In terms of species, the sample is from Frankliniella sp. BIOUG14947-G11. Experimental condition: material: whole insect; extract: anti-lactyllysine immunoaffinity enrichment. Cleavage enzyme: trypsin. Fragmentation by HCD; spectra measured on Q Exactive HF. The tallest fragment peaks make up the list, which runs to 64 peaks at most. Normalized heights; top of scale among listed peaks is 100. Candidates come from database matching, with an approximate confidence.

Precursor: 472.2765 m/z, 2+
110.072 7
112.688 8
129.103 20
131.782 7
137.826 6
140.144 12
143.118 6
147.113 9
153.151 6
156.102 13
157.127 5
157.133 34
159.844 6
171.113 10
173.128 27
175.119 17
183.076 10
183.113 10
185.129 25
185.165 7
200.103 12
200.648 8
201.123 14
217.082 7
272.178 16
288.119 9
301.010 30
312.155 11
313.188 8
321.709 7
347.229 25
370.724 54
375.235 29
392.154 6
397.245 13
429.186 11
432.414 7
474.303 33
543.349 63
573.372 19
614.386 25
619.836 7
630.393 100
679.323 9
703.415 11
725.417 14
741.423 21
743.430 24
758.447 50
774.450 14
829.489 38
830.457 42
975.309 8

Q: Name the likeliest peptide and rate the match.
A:
1. LSEAPVK[+72.0211]K 90%

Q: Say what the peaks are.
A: 129.103 [y1-H2O+]; 147.113 [y1+]; 173.128 [a2+]; 183.113 [b2-H2O+]; 201.123 [b2+]; 272.178 [y4++]; 288.119 [int(SEA)]; 312.155 [b3-H2O+]; 347.229 [y2+]; 397.245 [int(PVK[+72.0211])]; 543.349 [y4+]; 614.386 [y5+]; 725.417 [y6-H2O+]; 743.430 [y6+]; 830.457 [y7+]